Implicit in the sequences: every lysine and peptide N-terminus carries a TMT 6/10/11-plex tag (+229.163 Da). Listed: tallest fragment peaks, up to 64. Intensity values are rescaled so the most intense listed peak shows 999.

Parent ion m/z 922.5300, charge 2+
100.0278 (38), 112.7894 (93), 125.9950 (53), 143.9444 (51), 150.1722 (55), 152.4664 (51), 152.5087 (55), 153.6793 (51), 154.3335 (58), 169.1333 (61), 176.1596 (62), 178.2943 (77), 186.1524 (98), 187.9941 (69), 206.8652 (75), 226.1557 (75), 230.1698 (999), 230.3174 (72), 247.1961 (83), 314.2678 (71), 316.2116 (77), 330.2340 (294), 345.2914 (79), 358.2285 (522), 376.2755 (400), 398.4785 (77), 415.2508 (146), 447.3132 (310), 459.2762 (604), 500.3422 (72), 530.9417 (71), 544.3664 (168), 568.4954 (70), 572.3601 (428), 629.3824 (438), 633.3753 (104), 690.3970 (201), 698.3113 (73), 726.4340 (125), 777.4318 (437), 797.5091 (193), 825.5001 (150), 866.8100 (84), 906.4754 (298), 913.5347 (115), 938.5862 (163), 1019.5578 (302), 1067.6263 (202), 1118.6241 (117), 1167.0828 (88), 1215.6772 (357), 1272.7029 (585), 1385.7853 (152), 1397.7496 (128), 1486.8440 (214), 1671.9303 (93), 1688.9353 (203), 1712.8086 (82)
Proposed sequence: QTLGPVLESGGEAK, 99%
Theoretical neutral mass: 1843.0457 Da; Precursor error: -0.1 ppm; Matched intensity: 75%; Bond coverage: 12 of 13; Measured neutral mass: 1843.045 Da; Stretches of unproven order: G11-E12
Fragment annotation:
- whole tag, 230.17
- a(1), 330.23
- b(1), 358.23
- y(1), 376.28
- y(2), 447.31
- b(2), 459.28
- a(3), 544.37
- b(3), 572.36
- b(4), 629.38
- y(4), 633.38
- y(5), 690.40
- b(5), 726.43
- y(6), 777.43
- a(6), 797.51
- b(6), 825.50
- y(7), 906.48
- b(7), 938.59
- y(8), 1019.56
- b(8), 1067.63
- y(9), 1118.62
- y(10), 1215.68
- y(11), 1272.70
- y(12), 1385.79
- b(12), 1397.75
- y(13), 1486.84

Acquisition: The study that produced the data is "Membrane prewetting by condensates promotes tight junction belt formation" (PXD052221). The sample under study is from Canis lupus familiaris. Proteolysis was carried out with trypsin. The mass spectrometer was Orbitrap Fusion Lumos.